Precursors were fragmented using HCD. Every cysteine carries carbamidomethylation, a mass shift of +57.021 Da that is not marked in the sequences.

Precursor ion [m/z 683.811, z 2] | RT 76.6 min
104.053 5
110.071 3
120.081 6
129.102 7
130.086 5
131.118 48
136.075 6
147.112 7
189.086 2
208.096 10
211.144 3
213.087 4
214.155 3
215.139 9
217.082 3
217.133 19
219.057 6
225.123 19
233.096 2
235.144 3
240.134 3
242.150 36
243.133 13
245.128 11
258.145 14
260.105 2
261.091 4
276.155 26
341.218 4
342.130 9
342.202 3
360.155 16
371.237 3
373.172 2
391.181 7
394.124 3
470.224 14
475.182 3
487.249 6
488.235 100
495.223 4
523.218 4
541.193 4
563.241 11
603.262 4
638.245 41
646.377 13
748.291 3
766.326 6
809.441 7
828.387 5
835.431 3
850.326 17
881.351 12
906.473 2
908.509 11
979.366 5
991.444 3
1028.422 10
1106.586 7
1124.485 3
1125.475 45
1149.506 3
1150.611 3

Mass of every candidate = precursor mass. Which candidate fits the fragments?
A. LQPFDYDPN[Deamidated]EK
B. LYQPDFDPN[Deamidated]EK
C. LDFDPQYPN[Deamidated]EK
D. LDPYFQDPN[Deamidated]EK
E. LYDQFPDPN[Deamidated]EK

Answer: A
The number of matched b and y ions is 11 for A, 5 for B, 5 for C, 5 for D and 5 for E.

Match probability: 99%
What each peak is:
m/z 488.235: y4
m/z 1125.475: y9
m/z 638.245: internal PFDYD
m/z 242.150: b2
m/z 276.155: y2
m/z 217.133: internal PF-CO
m/z 225.123: b2-NH3
m/z 360.155: internal PFD
m/z 470.224: y4-H2O
m/z 258.145: y2-H2O
m/z 881.351: y7
m/z 563.241: y9++
m/z 245.128: internal PF
m/z 1028.422: y8
m/z 342.130: internal PN[Deamidated]E
m/z 147.112: y1
m/z 391.181: y3
m/z 129.102: y1-H2O
m/z 136.075: immonium Y
m/z 766.326: y6
m/z 120.081: immonium F
m/z 130.086: y1-NH3
m/z 541.193: internal FDYD
m/z 213.087: internal DP
m/z 523.218: internal PFDY
m/z 603.262: y5
m/z 214.155: a2
m/z 394.124: internal DYD
m/z 373.172: y3-H2O